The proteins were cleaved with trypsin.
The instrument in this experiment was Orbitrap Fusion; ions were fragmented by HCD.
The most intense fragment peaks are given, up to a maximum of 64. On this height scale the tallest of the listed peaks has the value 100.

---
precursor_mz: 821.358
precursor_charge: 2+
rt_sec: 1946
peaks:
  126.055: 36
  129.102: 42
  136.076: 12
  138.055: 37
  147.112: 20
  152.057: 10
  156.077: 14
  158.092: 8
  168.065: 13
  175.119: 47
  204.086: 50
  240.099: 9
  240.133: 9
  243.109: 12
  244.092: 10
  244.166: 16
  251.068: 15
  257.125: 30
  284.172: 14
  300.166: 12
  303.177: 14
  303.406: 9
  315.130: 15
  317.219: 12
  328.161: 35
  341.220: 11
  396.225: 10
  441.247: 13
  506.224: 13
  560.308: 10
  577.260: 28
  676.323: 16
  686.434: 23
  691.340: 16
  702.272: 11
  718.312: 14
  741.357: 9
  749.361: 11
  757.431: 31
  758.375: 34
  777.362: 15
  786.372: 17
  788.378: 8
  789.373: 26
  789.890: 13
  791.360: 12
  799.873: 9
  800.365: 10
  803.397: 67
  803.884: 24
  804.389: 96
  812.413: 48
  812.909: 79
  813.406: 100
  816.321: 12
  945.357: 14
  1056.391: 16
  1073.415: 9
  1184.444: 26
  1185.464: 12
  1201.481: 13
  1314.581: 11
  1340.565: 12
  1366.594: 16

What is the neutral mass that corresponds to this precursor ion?
Using (m/z − 1.00728) × 2, the mass is 1640.701 Da.

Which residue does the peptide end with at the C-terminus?
Histidine (H)

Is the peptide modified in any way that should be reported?
None.

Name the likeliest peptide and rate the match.
AANALQQENSENESH, 0.99

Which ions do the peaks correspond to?
y1 156.077
b3-NH3 240.099
y2 243.109
b3 257.125
a4 300.166
b4 328.161
b5 441.247
y6 702.272
y7 816.321
y8 945.357
y9-NH3 1056.391
y9 1073.415
y10-NH3 1184.444
y10 1201.481

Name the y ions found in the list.
y1, y2, y6, y7, y8, y9 and y10.

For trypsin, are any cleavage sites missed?
None were missed.